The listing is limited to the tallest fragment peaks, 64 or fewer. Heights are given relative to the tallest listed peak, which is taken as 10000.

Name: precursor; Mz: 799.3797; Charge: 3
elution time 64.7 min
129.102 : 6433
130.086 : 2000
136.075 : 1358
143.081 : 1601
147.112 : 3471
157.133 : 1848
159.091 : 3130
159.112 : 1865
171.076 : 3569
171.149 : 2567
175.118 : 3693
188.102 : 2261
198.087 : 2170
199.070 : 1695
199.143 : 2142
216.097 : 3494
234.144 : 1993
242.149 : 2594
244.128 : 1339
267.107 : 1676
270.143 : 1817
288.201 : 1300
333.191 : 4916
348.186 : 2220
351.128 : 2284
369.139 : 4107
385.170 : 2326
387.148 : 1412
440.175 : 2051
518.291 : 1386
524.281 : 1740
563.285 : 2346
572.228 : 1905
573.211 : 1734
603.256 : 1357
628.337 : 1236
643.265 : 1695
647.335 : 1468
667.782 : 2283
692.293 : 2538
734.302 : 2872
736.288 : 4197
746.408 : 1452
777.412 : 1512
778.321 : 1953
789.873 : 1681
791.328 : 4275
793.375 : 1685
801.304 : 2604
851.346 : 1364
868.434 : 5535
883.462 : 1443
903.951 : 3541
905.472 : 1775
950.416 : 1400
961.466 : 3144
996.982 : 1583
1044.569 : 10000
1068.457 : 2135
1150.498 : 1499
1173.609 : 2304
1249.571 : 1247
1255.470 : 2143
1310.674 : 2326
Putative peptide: QSSTADAPEAQHEPGITITEWK
Reliability: very strong, 99%
Modifications: none | Monoisotopic mass: 2395.1292 Da | Error: -5.0 ppm | Explained intensity: 51% | Bond coverage: 12 of 21 | Taxon: Mus musculus | Measured neutral mass: 2395.117 Da | Order not fixed by the main ion series: Q1-S2, S3-T4, P8-Q11, P14-I16, T17-I18, T19-E20
Interpreted peaks:
y1-H2O 129.102
y1-NH3 130.086
y1 147.112
Imm-W 159.091
a2 188.102
b2-H2O 198.087
b2-NH3 199.070
b2 216.097
int HE 267.107
y2 333.191
b4-NH3 387.148
y4 563.285
b6-H2O 572.228
b6-NH3 573.211
b12-H2O(2+) 603.256
b7-H2O 643.265
b13-H2O(2+) 667.782
int PEAQHE 692.293
y6 777.412
p-H2O(3+) 793.375
y15(2+) 868.434
y16(2+) 903.951
y17(2+) 961.466
y18(2+) 996.982
y9 1044.569
b11-H2O 1068.457
y10 1173.609
y11 1310.674

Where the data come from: The sample analysed here came from Mus musculus. Recorded for this sample: strain: C57BL/6J; material: quadriceps muscle; extract: multiplexed kinase inhibitor bead enrichment. Enzyme: trypsin. Tandem mass spectra were obtained on Q Exactive HF by means of HCD fragmentation.